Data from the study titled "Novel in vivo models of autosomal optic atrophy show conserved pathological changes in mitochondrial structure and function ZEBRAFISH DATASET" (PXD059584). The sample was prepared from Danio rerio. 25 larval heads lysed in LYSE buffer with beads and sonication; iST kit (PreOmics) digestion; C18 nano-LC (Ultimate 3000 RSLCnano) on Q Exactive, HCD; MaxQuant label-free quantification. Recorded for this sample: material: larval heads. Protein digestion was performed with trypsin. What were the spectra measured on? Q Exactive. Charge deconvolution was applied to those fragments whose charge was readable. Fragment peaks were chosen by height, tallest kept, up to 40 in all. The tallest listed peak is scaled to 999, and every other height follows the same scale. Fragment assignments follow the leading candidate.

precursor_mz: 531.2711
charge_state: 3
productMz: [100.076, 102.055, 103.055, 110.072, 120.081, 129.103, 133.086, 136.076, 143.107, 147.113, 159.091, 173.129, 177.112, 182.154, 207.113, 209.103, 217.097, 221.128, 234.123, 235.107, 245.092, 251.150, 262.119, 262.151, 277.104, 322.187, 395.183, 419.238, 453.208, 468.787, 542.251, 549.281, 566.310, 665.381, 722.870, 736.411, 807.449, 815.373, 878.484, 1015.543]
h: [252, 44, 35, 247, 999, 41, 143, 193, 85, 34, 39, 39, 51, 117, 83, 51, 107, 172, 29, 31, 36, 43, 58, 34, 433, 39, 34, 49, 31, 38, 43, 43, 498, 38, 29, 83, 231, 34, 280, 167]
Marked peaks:
y2 +RF	322.187
y4 +PF	566.310
y5 +V	665.381
y6 +A	736.411
y7 +A	807.449
y8 +A	878.484
y9 +H	1015.543
y13++	722.870
b2 +FN	262.119
y4-NH3	549.281
b2-NH3	245.092
a2	234.123
internal HA	209.103
internal LH	251.150
internal SDLH	453.208
Imm-H	110.072
Imm-F	120.081
Proposed peptide: FNSDLHAAAVPFRF (99%)
Modified residues: none | Formula: C75H106N20O19 | Theoretical neutral mass: 1590.7943 Da | Observed mass: 1590.791 Da | Specificity: one end was not made by the enzyme | Order not shown by the fragments: S3-L5, P11-F12, R13-F14